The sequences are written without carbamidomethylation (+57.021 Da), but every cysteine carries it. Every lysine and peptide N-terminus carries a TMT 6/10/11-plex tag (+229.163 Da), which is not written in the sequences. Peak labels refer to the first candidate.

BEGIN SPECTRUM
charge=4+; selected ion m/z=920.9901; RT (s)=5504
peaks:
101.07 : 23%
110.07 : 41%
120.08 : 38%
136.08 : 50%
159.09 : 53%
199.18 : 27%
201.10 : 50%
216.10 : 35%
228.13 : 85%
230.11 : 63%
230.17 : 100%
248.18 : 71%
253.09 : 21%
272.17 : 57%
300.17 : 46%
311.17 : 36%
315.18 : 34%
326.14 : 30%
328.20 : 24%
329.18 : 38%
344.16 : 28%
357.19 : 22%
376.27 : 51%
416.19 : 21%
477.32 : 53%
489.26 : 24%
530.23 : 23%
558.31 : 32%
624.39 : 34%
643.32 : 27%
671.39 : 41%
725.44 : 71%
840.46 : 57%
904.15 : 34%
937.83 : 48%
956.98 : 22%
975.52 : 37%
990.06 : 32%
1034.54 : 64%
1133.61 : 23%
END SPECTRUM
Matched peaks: {"376.27": "y_1+ +K", "477.32": "y_2+ +T", "624.39": "y_3+ +F", "725.44": "y_4+ +T", "840.46": "y_5+ +D", "489.26": "y_6++ +H", "1034.54": "y_7+ +G", "1133.61": "y_8+ +V", "558.31": "y_8-H2O++", "101.07": "immonium Q", "110.07": "immonium H", "120.08": "immonium F", "159.09": "immonium W", "230.17": "cleaved tag"}
Potential peptides:
- TQWLLTSGTTEANAWKSTLVGHDTFTK 0.90
Elemental formula: C158[13C]12H265N38[15N]3O49
Monoisotopic mass: 3679.9818 Da
Cleavages seen: 8 of 26
From protein: Streptavidin (P22629)
Residues: 130-156
Species: Streptomyces avidinii

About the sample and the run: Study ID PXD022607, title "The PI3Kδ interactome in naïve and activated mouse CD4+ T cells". Biological source: Mus musculus. Sample conditions: material: CD4+ T cell blasts; extract: streptavidin affinity purification; mixed: p110δ-AviTag vs control pull-down, unstimulated vs TCR-stimulated. Proteolysis: trypsin. Acquisition: HCD on Q Exactive Plus.